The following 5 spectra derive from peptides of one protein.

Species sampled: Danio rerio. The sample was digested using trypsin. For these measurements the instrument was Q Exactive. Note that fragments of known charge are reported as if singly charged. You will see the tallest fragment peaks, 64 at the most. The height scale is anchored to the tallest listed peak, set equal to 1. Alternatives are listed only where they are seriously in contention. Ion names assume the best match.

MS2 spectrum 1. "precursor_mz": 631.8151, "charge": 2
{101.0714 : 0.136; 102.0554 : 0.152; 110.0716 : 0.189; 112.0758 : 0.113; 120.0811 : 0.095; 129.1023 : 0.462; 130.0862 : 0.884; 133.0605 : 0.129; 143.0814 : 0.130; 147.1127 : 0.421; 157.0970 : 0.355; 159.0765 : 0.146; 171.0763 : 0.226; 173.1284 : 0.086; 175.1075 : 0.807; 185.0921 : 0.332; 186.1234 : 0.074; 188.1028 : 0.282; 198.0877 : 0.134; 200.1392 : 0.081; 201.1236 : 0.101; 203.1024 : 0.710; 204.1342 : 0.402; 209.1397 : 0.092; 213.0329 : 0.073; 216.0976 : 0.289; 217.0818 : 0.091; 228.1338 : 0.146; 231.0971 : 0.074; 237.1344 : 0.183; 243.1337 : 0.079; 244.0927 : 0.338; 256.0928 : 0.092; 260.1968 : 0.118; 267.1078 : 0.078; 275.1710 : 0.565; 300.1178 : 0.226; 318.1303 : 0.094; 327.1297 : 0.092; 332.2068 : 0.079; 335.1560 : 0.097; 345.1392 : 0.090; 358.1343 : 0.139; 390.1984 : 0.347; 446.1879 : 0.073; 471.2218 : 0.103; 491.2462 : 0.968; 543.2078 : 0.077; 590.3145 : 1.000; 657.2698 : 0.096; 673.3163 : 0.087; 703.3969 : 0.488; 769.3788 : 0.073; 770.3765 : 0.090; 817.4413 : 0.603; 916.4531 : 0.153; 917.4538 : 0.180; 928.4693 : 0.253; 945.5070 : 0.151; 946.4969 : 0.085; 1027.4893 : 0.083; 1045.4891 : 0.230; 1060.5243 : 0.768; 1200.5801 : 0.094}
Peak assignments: 590.3145 -> y6 | 491.2462 -> y5 | 130.0862 -> y1-NH3 | 175.1075 -> a2 | 1060.5243 -> y10 | 203.1024 -> b2 | 817.4413 -> y8 | 275.1710 -> y3 | 703.3969 -> y7 | 129.1023 -> y1-H2O | 147.1127 -> y1 | 204.1342 -> y2 | 390.1984 -> y4 | 244.0927 -> int DQ | 185.0921 -> b2-H2O | 216.0976 -> int DQ-CO | 928.4693 -> y9-NH3 | 300.1178 -> b3-H2O | 945.5070 -> y9 | 228.1338 -> int NL | 358.1343 -> int DQN | 101.0714 -> Imm-Q | 471.2218 -> int DQNL | 201.1236 -> int VT | 318.1303 -> b3 | 327.1297 -> int TDQ-H2O | 217.0818 -> int TD | 345.1392 -> int TDQ | 673.3163 -> b6 | 173.1284 -> int VT-CO | 200.1392 -> int NL-CO | 543.2078 -> b5-NH3 | 186.1234 -> y2-H2O | 446.1879 -> b4
Ranking: {"TTDQNLVTDAGK": "99%"}

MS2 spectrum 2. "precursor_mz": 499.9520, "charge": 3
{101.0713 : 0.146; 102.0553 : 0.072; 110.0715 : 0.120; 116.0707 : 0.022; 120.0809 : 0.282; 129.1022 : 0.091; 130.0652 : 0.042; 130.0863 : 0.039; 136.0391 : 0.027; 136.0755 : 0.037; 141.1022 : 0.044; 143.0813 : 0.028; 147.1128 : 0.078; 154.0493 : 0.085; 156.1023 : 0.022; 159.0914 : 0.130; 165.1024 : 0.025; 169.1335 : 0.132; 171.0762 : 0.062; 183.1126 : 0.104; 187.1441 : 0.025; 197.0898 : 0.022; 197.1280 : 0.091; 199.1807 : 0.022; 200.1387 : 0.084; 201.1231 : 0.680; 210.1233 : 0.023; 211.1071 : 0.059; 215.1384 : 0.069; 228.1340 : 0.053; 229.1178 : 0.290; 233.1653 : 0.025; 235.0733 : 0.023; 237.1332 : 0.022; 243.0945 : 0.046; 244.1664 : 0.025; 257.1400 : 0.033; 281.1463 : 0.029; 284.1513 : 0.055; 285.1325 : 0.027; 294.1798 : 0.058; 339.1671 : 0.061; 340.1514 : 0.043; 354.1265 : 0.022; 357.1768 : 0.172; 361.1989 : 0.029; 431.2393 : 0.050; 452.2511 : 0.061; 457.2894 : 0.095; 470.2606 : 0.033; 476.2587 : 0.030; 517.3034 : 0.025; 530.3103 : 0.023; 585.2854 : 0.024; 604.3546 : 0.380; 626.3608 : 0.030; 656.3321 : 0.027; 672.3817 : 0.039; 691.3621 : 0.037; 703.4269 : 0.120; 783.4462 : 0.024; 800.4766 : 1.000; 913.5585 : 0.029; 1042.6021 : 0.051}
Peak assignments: 800.4766 -> y7 | 201.1231 -> a2 | 604.3546 -> y5 | 229.1178 -> b2 | 120.0809 -> Imm-F | 357.1768 -> b3 | 101.0713 -> Imm-Q | 169.1335 -> int PV-CO | 703.4269 -> y6 | 457.2894 -> y4 | 197.1280 -> int PV | 129.1022 -> y1-H2O | 200.1387 -> int QV-CO | 147.1128 -> y1 | 102.0553 -> Imm-E | 339.1671 -> b3-H2O | 211.1071 -> b2-H2O | 228.1340 -> int QV | 1042.6021 -> y9 | 340.1514 -> b3-NH3 | 130.0863 -> y1-NH3 | 470.2606 -> int LQVE | 626.3608 -> y11-H2O(2+) | 361.1989 -> int FGR | 913.5585 -> y8 | 244.1664 -> y2 | 585.2854 -> b5 | 783.4462 -> y7-NH3
Ranking: {"DLQVEIPVFGRPK": "99%"}

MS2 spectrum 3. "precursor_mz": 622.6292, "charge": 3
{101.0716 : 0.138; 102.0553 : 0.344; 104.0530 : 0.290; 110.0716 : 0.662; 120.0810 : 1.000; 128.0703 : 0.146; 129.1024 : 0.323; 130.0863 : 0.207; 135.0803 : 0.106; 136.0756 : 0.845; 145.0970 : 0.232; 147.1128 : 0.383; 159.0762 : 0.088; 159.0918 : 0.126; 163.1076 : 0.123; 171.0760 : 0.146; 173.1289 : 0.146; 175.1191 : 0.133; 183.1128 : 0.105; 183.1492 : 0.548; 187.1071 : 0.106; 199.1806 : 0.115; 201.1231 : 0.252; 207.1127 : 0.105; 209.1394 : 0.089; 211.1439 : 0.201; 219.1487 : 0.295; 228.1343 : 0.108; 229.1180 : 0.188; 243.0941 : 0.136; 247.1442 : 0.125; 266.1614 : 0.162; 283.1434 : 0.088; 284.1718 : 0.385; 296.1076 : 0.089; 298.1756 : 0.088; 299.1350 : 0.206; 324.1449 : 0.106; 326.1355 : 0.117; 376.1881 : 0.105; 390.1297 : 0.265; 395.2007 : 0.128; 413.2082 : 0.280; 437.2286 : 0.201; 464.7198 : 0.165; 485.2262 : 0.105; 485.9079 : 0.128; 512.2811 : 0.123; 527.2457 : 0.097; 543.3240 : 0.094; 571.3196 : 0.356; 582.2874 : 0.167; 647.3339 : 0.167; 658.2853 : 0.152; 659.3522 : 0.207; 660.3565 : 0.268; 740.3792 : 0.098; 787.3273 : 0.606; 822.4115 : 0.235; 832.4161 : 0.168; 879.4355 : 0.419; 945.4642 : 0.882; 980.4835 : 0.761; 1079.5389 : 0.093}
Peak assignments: 120.0810 -> Imm-F | 136.0756 -> Imm-Y | 980.4835 -> y8 | 110.0716 -> Imm-H | 787.3273 -> b8 | 183.1492 -> a2 | 879.4355 -> y7 | 284.1718 -> y2 | 147.1128 -> y1 | 102.0553 -> Imm-E | 129.1024 -> y1-H2O | 219.1487 -> int FV-CO | 104.0530 -> Imm-M | 201.1231 -> int LS | 822.4115 -> y6 | 659.3522 -> y5 | 130.0863 -> y1-NH3 | 211.1439 -> b2 | 229.1180 -> int EV | 266.1614 -> y2-H2O | 658.2853 -> b7 | 173.1289 -> int LS-CO | 395.2007 -> y3-H2O | 247.1442 -> int FV | 512.2811 -> y4 | 183.1128 -> int LS-H2O | 376.1881 -> int FVE | 207.1127 -> y3(2+) | 527.2457 -> b6 | 159.0762 -> int TG | 298.1756 -> b3
Ranking: {"PLSDGGMEVTGYFVEHK": "99%"}

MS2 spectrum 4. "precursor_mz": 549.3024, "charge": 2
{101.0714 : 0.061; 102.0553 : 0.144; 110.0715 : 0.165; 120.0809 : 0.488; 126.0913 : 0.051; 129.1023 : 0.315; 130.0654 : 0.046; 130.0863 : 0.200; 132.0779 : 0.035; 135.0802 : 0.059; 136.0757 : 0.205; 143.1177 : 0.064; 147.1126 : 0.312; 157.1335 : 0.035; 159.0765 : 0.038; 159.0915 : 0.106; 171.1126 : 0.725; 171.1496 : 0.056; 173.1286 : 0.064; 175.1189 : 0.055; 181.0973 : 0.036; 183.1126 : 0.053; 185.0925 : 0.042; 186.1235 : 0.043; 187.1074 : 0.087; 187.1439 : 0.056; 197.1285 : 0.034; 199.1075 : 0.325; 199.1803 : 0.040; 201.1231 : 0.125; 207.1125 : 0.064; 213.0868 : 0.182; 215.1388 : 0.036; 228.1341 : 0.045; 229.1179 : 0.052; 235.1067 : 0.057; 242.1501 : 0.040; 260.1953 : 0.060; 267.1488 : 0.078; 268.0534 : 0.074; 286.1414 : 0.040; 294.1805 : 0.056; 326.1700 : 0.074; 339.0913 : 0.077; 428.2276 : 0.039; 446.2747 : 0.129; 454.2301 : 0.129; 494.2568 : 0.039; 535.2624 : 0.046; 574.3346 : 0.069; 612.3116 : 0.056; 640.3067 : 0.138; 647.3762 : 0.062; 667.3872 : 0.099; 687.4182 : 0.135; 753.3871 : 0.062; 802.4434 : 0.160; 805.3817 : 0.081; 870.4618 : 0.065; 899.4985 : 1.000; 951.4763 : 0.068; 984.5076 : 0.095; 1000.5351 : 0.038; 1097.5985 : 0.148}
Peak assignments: 899.4985 -> y7 | 171.1126 -> a2 | 199.1075 -> b2 | 129.1023 -> y1-H2O | 147.1126 -> y1 | 130.0863 -> y1-NH3 | 213.0868 -> int PD | 802.4434 -> y6 | 1097.5985 -> parent | 640.3067 -> int PDIQW | 687.4182 -> y5 | 446.2747 -> y3 | 454.2301 -> int PDIQ | 201.1231 -> int DI-CO | 159.0915 -> Imm-W | 326.1700 -> int PDI | 574.3346 -> y4 | 753.3871 -> int PDIQWL | 101.0714 -> Imm-Q | 260.1953 -> y2 | 229.1179 -> int DI | 185.0925 -> int PD-CO | 242.1501 -> int IQ | 428.2276 -> int IQW | 1000.5351 -> y8 | 181.0973 -> b2-H2O
Ranking: {"PTPDIQWLK": "99%"}

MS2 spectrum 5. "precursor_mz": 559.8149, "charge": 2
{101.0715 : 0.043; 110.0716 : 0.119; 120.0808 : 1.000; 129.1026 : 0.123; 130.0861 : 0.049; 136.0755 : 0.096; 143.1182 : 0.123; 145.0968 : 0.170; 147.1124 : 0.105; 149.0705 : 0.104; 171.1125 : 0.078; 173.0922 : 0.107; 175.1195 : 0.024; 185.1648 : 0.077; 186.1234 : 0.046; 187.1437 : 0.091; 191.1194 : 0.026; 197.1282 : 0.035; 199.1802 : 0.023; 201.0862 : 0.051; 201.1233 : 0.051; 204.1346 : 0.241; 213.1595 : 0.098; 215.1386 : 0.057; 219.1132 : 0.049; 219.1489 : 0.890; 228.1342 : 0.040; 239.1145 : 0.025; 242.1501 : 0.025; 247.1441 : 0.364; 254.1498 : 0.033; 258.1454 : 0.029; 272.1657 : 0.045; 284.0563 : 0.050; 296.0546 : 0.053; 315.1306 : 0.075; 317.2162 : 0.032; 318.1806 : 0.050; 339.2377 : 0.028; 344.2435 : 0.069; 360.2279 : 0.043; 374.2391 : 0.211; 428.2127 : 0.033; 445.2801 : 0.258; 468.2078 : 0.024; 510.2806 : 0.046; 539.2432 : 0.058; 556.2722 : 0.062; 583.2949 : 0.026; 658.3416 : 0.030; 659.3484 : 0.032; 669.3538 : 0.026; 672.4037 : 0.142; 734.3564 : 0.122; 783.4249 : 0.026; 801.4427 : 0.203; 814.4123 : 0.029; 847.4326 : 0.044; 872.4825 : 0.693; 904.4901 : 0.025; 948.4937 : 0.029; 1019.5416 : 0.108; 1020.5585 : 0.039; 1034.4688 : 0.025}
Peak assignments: 120.0808 -> Imm-F | 219.1489 -> a2 | 872.4825 -> y9 | 247.1441 -> b2 | 445.2801 -> y5 | 204.1346 -> y2 | 374.2391 -> y4 | 801.4427 -> y8 | 672.4037 -> y7 | 129.1026 -> y1-H2O | 143.1182 -> int GI-CO | 1019.5416 -> y10 | 173.0922 -> int AE-CO | 147.1124 -> y1 | 171.1125 -> int GI | 315.1306 -> int AEN | 201.0862 -> int AE | 318.1806 -> b3 | 130.0861 -> y1-NH3 | 219.1132 -> int FA | 186.1234 -> y2-H2O | 510.2806 -> y10(2+) | 228.1342 -> int NI | 428.2127 -> int AENI | 317.2162 -> y3 | 783.4249 -> y8-H2O | 191.1194 -> int FA-CO | 242.1501 -> int IAG
Ranking: {"VFAENIAGIGK": "99%"}

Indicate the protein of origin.
Titin isoform X1 (ttn.1, A0AC58GHJ4).